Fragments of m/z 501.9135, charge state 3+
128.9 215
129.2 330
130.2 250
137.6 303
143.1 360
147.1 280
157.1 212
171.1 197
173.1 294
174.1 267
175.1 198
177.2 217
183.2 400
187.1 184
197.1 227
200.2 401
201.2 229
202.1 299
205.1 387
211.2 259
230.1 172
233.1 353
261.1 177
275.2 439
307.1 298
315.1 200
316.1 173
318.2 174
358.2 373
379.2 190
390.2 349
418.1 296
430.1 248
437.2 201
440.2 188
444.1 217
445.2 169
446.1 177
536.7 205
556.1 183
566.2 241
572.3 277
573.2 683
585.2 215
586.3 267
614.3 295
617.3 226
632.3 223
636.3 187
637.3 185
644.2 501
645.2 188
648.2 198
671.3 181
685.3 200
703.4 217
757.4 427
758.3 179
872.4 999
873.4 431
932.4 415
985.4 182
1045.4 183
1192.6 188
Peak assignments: [(872.4, "y7"), (573.2, "y4"), (644.2, "y5"), (873.4, "y7 iso1"), (757.4, "y6"), (205.1, "b2"), (358.2, "y9^3"), (307.1, "y2"), (614.3, "b6-H2O"), (147.1, "y1"), (632.3, "b6"), (177.2, "a2"), (536.7, "y9^2"), (437.2, "y7^2"), (379.2, "y6^2"), (645.2, "y5 iso1"), (187.1, "b2-H2O"), (985.4, "y8"), (758.3, "y6 iso1"), (318.2, "b3")]
Peptide: FGLNSIDLAHEC(cam)K
P(correct): 99%
Molecular formula: C65H102N18O21S | Theoretical neutral mass: 1502.7188 Da | Mass error: -0.1 ppm | Cleavages seen: 10 of 12 | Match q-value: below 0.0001 | From protein: Thiamine-phosphate synthase (thiE, Q111P4) | Residues: 39-51 | Taxon: Trichodesmium erythraeum | Neutral mass: 1502.719 Da | Stretches of unproven order: F1-G2, H10-E11

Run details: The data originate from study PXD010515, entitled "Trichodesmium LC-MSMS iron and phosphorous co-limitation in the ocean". Source organism: Trichodesmium erythraeum IMS101. Conditions of this sample: strain: IMS101. Proteins were cut into peptides with trypsin. MS instrument: Orbitrap Fusion. Expect fragment mass errors of up to 0.5 m/z.